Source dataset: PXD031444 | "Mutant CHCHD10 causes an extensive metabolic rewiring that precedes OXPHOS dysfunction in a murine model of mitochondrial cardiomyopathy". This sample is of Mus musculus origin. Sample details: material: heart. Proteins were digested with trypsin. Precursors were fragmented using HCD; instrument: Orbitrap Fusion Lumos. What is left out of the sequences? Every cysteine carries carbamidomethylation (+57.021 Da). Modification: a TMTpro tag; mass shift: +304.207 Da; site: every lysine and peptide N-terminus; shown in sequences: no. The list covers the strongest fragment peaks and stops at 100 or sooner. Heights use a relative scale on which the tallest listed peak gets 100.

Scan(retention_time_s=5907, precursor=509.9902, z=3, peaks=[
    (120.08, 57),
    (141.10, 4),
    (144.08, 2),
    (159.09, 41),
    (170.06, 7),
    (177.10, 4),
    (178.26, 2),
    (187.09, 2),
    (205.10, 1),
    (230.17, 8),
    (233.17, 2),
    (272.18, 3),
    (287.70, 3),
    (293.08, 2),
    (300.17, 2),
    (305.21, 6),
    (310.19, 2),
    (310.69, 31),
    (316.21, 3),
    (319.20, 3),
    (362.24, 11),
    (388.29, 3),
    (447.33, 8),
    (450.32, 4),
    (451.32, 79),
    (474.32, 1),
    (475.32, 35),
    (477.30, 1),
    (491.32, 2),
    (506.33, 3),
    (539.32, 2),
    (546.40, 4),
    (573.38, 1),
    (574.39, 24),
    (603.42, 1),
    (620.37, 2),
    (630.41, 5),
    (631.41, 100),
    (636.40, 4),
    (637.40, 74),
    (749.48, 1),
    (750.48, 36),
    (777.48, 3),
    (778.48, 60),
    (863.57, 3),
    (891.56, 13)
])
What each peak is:
| m/z | ion |
|---|---|
| 631.41 | b4 |
| 451.32 | y1 |
| 637.40 | y2 |
| 778.48 | b5 |
| 120.08 | imm(F) |
| 159.09 | imm(W) |
| 750.48 | y3 |
| 475.32 | b2 |
| 310.69 | y2-NH3^2 |
| 574.39 | b3 |
| 891.56 | b6 |
| 362.24 | b1 |
| 447.33 | a2 |
| 305.21 | whole tag |
| 177.10 | internal GF-CO |
| 546.40 | a3 |
| 319.20 | y2^2 |
| 863.57 | a6 |
| 272.18 | internal LW-CO |
| 620.37 | y2-NH3 |
| 300.17 | internal LW |
| 205.10 | internal GF |
| 603.42 | a4 |
Best candidate: GLVGFLWK
Assignment confidence: 99%
Modifications: only the fixed ones
Molecular formula: C63[13C]14H120N12[15N]4O15
Monoisotopic mass: 1526.9470 Da
Precursor mass error: +1.1 ppm
Intensity explained: 90%
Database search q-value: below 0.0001
Protein: Nidogen-1 (Nid1, P10493)
Protein positions: 224-231
Measured neutral mass: 1526.949 Da
Residues whose order the peaks leave open: none